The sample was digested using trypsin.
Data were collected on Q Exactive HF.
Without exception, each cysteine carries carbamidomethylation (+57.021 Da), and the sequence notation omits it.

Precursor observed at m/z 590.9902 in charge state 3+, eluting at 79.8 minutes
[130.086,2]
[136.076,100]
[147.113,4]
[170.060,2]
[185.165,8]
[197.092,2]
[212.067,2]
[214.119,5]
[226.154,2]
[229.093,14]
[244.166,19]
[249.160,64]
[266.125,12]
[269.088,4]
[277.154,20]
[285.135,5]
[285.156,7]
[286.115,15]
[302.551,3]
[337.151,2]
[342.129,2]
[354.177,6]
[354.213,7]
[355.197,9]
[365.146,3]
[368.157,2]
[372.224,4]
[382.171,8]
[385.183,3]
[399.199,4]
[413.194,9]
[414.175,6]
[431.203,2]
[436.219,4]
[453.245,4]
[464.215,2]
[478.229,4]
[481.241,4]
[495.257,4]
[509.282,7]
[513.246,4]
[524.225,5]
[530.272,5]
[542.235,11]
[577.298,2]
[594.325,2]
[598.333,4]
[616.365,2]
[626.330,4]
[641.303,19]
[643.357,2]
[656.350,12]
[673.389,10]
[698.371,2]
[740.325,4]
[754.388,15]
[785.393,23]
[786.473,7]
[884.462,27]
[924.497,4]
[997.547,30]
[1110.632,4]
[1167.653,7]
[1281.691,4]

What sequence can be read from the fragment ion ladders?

Precursor m/z = 590.9902, charge = 3+, neutral mass = 1769.949 Da.

y-ion series, C-terminus onward, starting at 19.018 (water plus a proton):
y1 147.113: +128.095 = K
y2 244.166: +97.053 = P
y3 372.224: +128.058 = Q
y4 509.282: +137.058 = H
y5 656.350: +147.068 = F
y6 785.393: +129.043 = E
y7 884.462: +99.069 = V
y8 997.547: +113.085 = L/I
y9 1110.632: +113.085 = L/I
y10 1167.653: +57.021 = G
y11 1281.691: +114.038 = N
Between the last y ion and the whole peptide (MH+): 489.27 = a stretch that the mass alone does not identify

Combined: [489.27]NGLLVEFHQPK. These steps give only the mass of each gap. I and L are not distinguished.

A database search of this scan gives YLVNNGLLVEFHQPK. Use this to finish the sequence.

489.27 Da is YLVN, whose residues add up to 489.259.
Peptide mass: 1769.946 Da (calculated).

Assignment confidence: confident, 99%
Fragment annotation: y1-NH3 130.086, imm(Y) 136.076, y1 147.113, int VN 214.119, y2-H2O 226.154, int NN 229.093, y2 244.166, a2 249.160, int HQ 266.125, b2 277.154, int FH 285.135, int NGL 285.156, int NNG 286.115, y3-H2O 354.213, y3-NH3 355.197, y3 372.224, int VNNG 385.183, int NNGL 399.199, int FHQ 413.194, int EFH 414.175, y4 509.282, int VEFH 513.246, int EFHQ 542.235, y5 656.350, y12++ 698.371, y6 785.393, y7 884.462, y8 997.547, y9 1110.632, y10 1167.653, y11 1281.691